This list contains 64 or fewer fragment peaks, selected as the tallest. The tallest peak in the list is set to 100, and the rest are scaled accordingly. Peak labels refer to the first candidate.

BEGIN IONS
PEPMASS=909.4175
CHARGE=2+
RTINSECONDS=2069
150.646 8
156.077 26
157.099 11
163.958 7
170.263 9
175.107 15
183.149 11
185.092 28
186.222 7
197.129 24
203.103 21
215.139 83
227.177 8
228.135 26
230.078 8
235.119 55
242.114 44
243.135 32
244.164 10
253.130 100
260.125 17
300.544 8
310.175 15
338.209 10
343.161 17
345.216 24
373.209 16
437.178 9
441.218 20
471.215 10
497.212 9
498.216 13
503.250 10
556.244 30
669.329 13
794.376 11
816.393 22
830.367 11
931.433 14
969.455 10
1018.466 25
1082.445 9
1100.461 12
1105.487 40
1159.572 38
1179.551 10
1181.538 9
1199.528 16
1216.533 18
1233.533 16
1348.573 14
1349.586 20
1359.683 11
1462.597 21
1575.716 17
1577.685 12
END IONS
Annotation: 310.175 (y_2+ +YK), 441.218 (y_3+ +M), 556.244 (y_4+ +D), 669.329 (y_5+ +L), 816.393 (y_6+ +F), 931.433 (y_7+ +D), 1018.466 (y_8+ +S), 1105.487 (y_9+ +S), 1233.533 (y_10+ +Q), 1348.573 (y_11+ +D), 1462.597 (y_12+ +N), 1575.716 (y_13+ +L), 243.135 (b_2+ +EI), 1216.533 (y_10-NH3+), 338.209 (b_3-H2O+), 215.139 (a_2+), 343.161 (internal-LND), 1349.586 (y_11+ isotope)
Matches:
  EILNDQSSDFLDMYK [confident, 99%]
Calculated monoisotopic mass: 1816.8189 Da | Share of listed intensity explained: 38% | Bonds covered: 12 of 14 | Order not fixed by the main ion series: E1-I2, Y14-K15

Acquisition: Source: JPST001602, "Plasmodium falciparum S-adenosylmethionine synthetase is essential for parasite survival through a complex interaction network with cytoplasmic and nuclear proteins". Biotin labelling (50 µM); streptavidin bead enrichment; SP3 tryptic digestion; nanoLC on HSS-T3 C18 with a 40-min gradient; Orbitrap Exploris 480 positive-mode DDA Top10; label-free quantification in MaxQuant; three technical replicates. Recorded for this sample: organism: Plasmodium falciparum; strain: NF54; extract: streptavidin pull-down of biotinylated proteins; method: nanoLC-MS/MS Orbitrap Exploris 480 DDA positive mode. Protease used: trypsin. Fragmentation type: HCD.